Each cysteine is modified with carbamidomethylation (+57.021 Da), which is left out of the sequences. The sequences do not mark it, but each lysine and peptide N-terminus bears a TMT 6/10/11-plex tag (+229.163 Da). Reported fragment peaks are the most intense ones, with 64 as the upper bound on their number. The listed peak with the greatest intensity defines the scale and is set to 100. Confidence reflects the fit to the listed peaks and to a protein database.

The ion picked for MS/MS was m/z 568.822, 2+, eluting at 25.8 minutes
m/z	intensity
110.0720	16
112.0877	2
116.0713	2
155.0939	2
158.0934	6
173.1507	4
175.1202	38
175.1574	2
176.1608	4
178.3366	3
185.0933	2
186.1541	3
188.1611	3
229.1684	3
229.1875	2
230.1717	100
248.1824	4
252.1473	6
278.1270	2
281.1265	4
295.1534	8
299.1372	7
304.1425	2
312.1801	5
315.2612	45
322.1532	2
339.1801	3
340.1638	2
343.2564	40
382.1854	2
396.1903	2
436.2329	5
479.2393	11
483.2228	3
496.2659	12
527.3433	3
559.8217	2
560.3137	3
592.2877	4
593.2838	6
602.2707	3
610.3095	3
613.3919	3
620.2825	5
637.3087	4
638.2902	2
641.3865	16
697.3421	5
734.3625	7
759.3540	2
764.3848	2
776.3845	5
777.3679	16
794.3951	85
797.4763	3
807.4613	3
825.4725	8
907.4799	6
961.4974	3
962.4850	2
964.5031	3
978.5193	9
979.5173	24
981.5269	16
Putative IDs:
- IPSNPSHR: 99%
Monoisotopic mass: 1135.6301 Da | Share of listed intensity explained: 78% | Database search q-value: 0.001 | Observed mass: 1135.629 Da
What each peak is:
110.0720 → imm H
112.0877 → imm R-NH3
158.0934 → y1-NH3+
175.1202 → y1+
185.0933 → PS internal
230.1717 → intact tag
281.1265 → PSN-H2O internal
295.1534 → y2-NH3+
299.1372 → PSN internal
304.1425 → PSH-H2O internal
312.1801 → y2+
315.2612 → a1+
322.1532 → PSH internal
343.2564 → b1+
382.1854 → y3-NH3+
396.1903 → PSNP internal
479.2393 → y4-NH3+
483.2228 → PSNPS internal
496.2659 → y4+
527.3433 → b3+
559.8217 → prec-H2O++
560.3137 → prec-NH3++
593.2838 → y5-NH3+
610.3095 → y5+
613.3919 → a4+
620.2825 → PSNPSH internal
641.3865 → b4+
697.3421 → y6+
776.3845 → y7-H2O+
777.3679 → y7-NH3+
794.3951 → y7+
797.4763 → a6+
807.4613 → b6-H2O+
825.4725 → b6+

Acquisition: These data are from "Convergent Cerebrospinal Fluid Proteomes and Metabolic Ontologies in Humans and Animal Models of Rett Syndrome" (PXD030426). Species listed for the study: Homo sapiens and Rattus norvegicus. Cleaved with trypsin. Precursors were fragmented using HCD; instrument: Orbitrap Fusion Lumos.